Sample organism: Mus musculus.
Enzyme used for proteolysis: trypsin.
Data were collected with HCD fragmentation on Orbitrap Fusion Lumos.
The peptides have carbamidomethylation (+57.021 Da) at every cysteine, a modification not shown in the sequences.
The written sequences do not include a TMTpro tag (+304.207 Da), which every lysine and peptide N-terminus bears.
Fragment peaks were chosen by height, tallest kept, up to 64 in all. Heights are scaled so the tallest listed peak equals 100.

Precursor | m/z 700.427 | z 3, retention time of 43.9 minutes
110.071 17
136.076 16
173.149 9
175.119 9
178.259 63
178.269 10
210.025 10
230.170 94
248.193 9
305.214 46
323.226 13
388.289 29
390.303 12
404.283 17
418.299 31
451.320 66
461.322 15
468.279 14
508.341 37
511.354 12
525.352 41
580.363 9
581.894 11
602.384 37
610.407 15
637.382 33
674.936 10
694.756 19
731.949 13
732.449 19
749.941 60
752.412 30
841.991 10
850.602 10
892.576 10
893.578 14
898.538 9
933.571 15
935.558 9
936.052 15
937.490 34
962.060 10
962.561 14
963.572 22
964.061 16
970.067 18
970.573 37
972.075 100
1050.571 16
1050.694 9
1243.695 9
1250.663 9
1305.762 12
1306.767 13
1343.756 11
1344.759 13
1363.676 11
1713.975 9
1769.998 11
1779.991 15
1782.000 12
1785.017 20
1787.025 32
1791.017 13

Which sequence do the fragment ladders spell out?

Precursor: m/z 700.427; charge: 3+; neutral mass: 2098.259 Da.

The y-ion series, read from the C-terminus, with a start of 19.018 (water plus a proton):
y1 451.320: +432.302 = K(+304.21)
y2 508.341: +57.021 = G
y3 637.382: +129.041 = E
y4 752.412: +115.030 = D
y6 937.490: +185.078 = a gap that may be A + N, or G + Q (this step gives no order)
y7 1050.571: +113.081 = L/I
Delta (MH+ - last y): 1048.70 = an unresolved gap

Stepping through the b ions from the N-terminus, beginning from a proton (1.007):
b1 418.299: +417.292 = L/I with the terminal +304.21
b2 850.602: +432.303 = K(+304.21)

Joining the ladders at b 850.602 and y 1050.571: 199.10 = a gap that may be A + Q (this step gives no order)

That gives LK[199.10]L[185.078]DEGK; these steps do not settle the rest. L is written for L/I.

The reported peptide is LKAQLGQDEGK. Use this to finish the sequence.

- AQ: calculated 199.096, observed 199.10
- GQ: calculated 185.080, observed 185.078
Peptide mass: 2098.257 Da (calculated).

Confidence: secure, 99%
Annotated peaks: 451.320 y1 +K; 508.341 y2 +G; 637.382 y3 +E; 752.412 y4 +D; 937.490 y6 +GQ; 1050.571 y7 +L; 418.299 b1 +L; 850.602 b2 +K; 461.322 b3 2+ +A; 525.352 b4 2+ +Q; 581.894 b5 2+ +L; 610.407 b6 2+ +G; 731.949 b8 2+ +QD; 390.303 a1; 694.756 prec-NH3 3+; 305.214 whole tag; 732.449 b8 2+ 13C